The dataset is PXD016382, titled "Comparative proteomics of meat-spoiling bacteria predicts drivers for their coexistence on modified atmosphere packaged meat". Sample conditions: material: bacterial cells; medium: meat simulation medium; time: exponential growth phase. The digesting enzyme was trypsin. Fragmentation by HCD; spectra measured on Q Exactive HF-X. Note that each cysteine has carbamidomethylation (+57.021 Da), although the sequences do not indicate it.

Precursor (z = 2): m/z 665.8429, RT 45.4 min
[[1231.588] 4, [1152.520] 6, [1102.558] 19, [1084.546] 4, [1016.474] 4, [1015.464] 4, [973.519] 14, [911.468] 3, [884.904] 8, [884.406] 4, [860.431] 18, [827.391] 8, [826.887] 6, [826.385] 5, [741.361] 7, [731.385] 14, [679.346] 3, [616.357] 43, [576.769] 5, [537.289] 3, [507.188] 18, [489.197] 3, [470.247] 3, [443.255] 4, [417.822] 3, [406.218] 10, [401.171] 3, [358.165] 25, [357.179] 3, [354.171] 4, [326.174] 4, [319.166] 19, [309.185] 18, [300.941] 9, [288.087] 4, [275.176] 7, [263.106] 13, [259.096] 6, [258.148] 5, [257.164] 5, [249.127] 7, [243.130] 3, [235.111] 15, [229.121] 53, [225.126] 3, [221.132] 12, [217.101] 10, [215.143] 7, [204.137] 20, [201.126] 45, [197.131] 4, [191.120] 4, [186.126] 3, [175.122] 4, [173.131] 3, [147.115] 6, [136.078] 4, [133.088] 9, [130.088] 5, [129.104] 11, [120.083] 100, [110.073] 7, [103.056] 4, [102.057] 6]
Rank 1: VEEIEDPLMQK
Confidence: 99%
Mods: none
Chemical formula: C57H95N13O21S
Calculated mass: 1329.6486 Da
Precursor error: +17.0 ppm
Bonds covered: 8 of 10
Measured neutral mass: 1329.671 Da
What each peak is: b2 = 229.121, a2 = 201.126, y5 = 616.357, b3 = 358.165, y9 = 1102.558, y7 = 860.431, y8 = 973.519, y6 = 731.385, y1-H2O = 129.104, y3 = 406.218, y2 = 275.176, imm(E) = 102.057, y1 = 147.115, y2-NH3 = 258.148, y1-NH3 = 130.088, y2-H2O = 257.164, y9-H2O = 1084.546, internal DPL = 326.174, internal PLMQ = 470.247